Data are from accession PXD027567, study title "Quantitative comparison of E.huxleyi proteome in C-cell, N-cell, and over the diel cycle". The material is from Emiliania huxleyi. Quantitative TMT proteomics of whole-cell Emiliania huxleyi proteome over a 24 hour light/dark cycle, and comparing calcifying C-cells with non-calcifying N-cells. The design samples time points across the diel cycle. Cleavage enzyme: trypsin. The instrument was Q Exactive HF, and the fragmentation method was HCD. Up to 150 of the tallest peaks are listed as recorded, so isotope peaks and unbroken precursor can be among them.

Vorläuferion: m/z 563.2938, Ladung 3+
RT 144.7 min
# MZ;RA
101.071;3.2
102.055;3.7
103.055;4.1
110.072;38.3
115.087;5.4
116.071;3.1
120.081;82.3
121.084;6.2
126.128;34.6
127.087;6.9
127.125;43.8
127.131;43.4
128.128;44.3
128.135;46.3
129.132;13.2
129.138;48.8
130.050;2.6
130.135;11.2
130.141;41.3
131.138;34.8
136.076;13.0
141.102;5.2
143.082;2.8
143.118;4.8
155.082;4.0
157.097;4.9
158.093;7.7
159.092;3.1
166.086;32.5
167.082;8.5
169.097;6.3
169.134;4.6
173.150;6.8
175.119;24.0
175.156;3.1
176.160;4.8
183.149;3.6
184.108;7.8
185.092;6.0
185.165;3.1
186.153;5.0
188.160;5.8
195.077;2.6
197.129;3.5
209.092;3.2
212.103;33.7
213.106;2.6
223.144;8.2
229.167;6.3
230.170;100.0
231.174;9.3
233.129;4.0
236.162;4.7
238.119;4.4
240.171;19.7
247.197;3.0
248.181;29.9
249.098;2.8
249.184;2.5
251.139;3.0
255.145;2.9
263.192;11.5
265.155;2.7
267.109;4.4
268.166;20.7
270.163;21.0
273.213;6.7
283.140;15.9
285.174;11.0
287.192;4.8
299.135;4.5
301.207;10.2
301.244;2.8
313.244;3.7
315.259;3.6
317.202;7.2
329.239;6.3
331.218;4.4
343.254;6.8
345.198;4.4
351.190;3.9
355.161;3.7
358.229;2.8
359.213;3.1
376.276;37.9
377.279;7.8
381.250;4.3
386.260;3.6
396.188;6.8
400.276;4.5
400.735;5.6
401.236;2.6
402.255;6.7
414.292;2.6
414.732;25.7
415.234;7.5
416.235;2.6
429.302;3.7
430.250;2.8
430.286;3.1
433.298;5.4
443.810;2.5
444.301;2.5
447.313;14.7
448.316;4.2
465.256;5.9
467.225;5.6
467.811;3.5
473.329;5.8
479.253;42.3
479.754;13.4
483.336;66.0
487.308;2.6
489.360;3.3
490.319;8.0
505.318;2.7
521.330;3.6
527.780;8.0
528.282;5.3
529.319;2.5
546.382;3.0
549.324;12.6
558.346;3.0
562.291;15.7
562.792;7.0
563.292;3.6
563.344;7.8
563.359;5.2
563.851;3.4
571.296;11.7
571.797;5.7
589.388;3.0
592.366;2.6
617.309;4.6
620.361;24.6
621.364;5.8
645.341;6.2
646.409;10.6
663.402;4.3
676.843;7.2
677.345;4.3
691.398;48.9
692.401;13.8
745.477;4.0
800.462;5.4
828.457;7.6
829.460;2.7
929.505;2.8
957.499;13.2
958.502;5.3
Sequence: [TMT6plex]-ATFAAHEPSPNAVF - 0.99
PTMs: a TMT 6/10/11-plex tag on the N-terminus | Explained intensity: 58% | Backbone bonds with an ion: 12 of 13 | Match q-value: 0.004 | Neutral mass: 1686.860 Da | Order not fixed by the main ion series: P10-N11
Assigned peaks: 230.17 [cleaved tag], 120.08 [Imm-F], 691.40 [b5], 129.14 [reporter], 128.14 [reporter], 128.13 [reporter], 127.13 [reporter], 127.13 [reporter], 479.25 [b7²⁺], 130.14 [reporter], 110.07 [Imm-H], 131.14 [reporter], 126.13 [reporter], 166.09 [y1], 414.73 [b6²⁺], 620.36 [b4], 283.14 [PNA internal], 692.40 [b5 13C], 479.75 [b7²⁺ 13C], 129.13 [reporter], 957.50 [b7], 549.32 [b3], 571.30 [b9²⁺], 130.14 [reporter], 301.21 [b1], 231.17 [cleaved tag 13C], 527.78 [b8²⁺], 828.46 [b6], 415.23 [b6²⁺ 13C], 676.84 [b11²⁺], 396.19 [PSPN internal], 273.21 [a1], 402.26 [b2], 121.08 [Imm-F 13C], 621.36 [b4 13C], 571.80 [b9²⁺ 13C], 467.23 [PSPNA internal], 800.46 [a6], 528.28 [b8²⁺ 13C], 958.50 [b7 13C], 299.14 [SPN internal], 663.40 [a5], 677.35 [b11²⁺ 13C], 102.06 [Imm-E], 563.29 [precursor³⁺], 521.33 [a3], 929.51 [a7], 829.46 [b6 13C], 265.16 [y2], 592.37 [a4]